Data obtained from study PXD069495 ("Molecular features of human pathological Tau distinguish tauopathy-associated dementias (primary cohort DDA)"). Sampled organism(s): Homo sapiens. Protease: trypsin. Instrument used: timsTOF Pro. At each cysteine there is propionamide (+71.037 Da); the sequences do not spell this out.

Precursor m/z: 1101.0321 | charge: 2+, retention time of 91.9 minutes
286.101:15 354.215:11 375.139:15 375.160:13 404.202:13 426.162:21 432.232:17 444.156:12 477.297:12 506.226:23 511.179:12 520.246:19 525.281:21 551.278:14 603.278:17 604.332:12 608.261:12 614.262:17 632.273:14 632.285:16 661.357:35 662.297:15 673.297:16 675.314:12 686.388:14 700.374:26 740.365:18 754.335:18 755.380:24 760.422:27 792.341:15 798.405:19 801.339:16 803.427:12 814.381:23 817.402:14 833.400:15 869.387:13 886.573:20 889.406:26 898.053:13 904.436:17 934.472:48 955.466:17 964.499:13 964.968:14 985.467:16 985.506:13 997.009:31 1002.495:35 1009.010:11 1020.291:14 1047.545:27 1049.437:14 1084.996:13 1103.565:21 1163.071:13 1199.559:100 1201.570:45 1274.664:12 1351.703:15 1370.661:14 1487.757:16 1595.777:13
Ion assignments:
755.380	y5
955.466	y7
1199.559	y9
1002.495	b10
814.381	b8-H2O
Proposed peptides:
1. GILSCEASAVPM[Oxidation]AEFQWFK (confidence 60%)
Another precursor seems to contribute: STSQGFCFNILCVGETGIGK/2 at m/z 1102.03, with y6 604.332, y8 760.422, y9 934.472, y10 1047.545